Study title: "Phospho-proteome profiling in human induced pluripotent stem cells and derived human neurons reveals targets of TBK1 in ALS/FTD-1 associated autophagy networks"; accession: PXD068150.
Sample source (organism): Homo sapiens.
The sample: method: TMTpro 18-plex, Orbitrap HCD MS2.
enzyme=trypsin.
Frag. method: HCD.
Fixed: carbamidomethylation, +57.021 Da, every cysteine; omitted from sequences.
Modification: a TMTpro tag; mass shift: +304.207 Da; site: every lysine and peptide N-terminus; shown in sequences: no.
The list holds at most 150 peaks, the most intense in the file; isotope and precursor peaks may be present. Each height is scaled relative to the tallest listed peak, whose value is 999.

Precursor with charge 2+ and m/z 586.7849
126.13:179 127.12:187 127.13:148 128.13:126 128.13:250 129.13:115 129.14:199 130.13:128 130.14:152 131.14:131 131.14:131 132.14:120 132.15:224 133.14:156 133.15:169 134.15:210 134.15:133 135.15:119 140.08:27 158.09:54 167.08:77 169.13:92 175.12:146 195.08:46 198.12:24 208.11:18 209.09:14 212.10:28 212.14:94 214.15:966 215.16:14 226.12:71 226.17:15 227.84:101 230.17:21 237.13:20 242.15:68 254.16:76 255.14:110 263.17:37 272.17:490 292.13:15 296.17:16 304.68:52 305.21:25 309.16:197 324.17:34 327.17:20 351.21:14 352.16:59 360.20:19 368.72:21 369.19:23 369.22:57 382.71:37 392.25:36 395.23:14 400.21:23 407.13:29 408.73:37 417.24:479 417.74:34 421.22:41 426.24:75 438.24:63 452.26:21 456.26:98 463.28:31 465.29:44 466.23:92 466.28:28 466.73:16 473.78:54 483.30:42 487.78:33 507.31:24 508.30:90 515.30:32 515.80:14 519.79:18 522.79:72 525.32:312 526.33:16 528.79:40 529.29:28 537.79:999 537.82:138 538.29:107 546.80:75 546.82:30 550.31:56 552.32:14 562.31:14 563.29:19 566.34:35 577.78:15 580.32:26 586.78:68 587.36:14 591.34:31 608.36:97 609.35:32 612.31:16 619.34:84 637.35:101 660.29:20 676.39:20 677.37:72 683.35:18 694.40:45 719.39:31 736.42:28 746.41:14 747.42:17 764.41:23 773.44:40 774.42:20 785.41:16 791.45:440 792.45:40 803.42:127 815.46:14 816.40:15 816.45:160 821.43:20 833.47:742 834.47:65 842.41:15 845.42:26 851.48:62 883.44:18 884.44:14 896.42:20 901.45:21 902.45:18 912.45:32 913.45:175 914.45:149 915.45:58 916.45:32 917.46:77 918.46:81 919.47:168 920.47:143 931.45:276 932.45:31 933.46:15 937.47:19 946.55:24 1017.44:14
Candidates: {"SASSPS[Phospho]PR": "moderate"}
What each peak is:
175.12  y1 +R
272.17  y2 +P
392.25  b1 +S
463.28  b2 +A
550.31  b3 +S
637.35  b4 +S
158.09  y1-NH3
254.16  y2-H2O
255.14  y2-NH3
438.24  y4-H3PO4
612.31  y6-H3PO4
683.35  y7-H3PO4
619.34  b4-H2O
803.42  b6-H3PO4
609.35  a4
537.79  p-H3PO4^2
577.78  p-H2O^2
586.78  p^2
305.21  tag ion
126.13  tag reporter
127.12  tag reporter
127.13  tag reporter
128.13  tag reporter
128.13  tag reporter
129.13  tag reporter
129.14  tag reporter
130.13  tag reporter
130.14  tag reporter
131.14  tag reporter
131.14  tag reporter
132.14  tag reporter
132.15  tag reporter
133.14  tag reporter
133.15  tag reporter
134.15  tag reporter
134.15  tag reporter
135.15  tag reporter
538.29  p-H3PO4^2+i